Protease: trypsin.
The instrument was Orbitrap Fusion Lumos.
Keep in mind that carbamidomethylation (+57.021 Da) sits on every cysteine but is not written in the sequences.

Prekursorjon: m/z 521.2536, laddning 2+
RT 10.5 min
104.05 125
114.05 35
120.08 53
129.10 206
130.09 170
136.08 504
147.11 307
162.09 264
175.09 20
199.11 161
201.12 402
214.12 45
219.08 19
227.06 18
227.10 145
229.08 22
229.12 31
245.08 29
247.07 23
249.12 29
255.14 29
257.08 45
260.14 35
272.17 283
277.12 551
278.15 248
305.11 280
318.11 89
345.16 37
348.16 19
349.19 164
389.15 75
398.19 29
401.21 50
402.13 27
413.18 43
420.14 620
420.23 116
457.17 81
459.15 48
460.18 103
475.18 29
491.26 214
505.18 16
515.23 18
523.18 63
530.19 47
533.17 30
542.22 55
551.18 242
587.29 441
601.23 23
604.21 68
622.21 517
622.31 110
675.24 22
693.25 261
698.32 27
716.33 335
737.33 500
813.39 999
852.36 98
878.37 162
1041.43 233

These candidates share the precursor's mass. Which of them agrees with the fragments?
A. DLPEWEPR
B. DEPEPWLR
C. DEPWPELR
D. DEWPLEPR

Option A: DLPEWEPR.

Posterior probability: 0.99
Fragment assignments: y(2)+ = 272.17, y(3)+ = 401.21, y(4)+ = 587.29, y(5)+ = 716.33, y(6)+ = 813.39, b(2)+ = 229.12, y(2)-NH3+ = 255.14, y(5)-H2O+ = 698.32, y(6)-H2O++ = 398.19, a(2)+ = 201.12, int PEW = 413.18, int PEWE = 542.22